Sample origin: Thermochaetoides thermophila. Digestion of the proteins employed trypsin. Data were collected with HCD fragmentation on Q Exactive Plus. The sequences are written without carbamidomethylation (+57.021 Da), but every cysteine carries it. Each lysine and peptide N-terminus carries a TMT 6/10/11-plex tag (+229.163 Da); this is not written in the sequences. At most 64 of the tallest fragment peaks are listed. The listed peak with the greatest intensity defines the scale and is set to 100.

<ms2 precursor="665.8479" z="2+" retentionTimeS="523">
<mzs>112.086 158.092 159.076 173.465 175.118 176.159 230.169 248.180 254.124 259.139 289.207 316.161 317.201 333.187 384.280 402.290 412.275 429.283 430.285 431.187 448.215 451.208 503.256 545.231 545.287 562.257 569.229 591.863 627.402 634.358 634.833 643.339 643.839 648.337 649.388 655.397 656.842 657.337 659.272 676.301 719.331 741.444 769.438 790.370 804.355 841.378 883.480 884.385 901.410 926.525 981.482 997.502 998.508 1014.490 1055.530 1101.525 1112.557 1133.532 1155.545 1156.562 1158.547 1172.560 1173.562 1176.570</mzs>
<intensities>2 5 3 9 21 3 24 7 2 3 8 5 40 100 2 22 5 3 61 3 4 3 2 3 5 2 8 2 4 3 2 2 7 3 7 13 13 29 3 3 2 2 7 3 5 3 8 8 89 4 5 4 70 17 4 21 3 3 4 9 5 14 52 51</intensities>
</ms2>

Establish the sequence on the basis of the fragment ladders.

The 2+ precursor at m/z 665.8479 corresponds to a neutral mass of 1329.681 Da.

y series from the C-terminal end, starting value H2O + H+ (19.018):
y1 175.118: +156.100 = R
y3 333.187: +158.069 = a mass that would fit A + S, or G + T
y4 448.215: +115.028 = D
y5 562.257: +114.042 = N
y6 676.301: +114.044 = N
y7 804.355: +128.054 = Q
y8 901.410: +97.055 = P
y9 1014.490: +113.080 = L/I
End of the y ladder to MH+: 316.20 = S with the terminal +229.16

b series, reading in from the N-terminus, initial value a proton (1.007):
b1 317.201: +316.194 = S with the terminal +229.16
b2 430.285: +113.084 = L/I
b4 655.397: +225.112 = a mass that would fit P + Q
b5 769.438: +114.041 = N
b6 883.480: +114.042 = N
b7 998.508: +115.028 = D
b8 1055.530: +57.022 = G
From: last b ion; to: whole peptide (MH+ - H2O); difference: 257.15 = a mass that would fit R + T

Given the precursor mass, the b ion at 1055.530 and the y ion at 175.118 break bonds that are 101.05 apart: T

The peptide assignment is SLPQNNDGTR, for which the calculated mass is 1329.684 Da. The masses do not tell L from I, so that choice is not read from the ladders.

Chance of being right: 99%
Marked peaks: 112.086 [immonium R-17], 158.092 [y1-17], 159.076 [GT internal], 175.118 [y1], 230.169 [tag ion], 259.139 [y2-17], 289.207 [a1], 316.161 [y3-17], 317.201 [b1], 333.187 [y3], 402.290 [a2], 412.275 [b2-18], 430.285 [b2], 431.187 [y4-17], 448.215 [y4], 451.208 [y8(2+)], 545.231 [y5-17], 562.257 [y5], 569.229 [PQNND internal], 627.402 [a4], 655.397 [b4], 656.842 [precursor-18(2+)], 657.337 [precursor-17(2+)], 659.272 [y6-17], 676.301 [y6], 741.444 [a5], 769.438 [b5], 804.355 [y7], 883.480 [b6], 884.385 [y8-17], 901.410 [y8], 981.482 [b7-17], 998.508 [b7], 1014.490 [y9], 1055.530 [b8]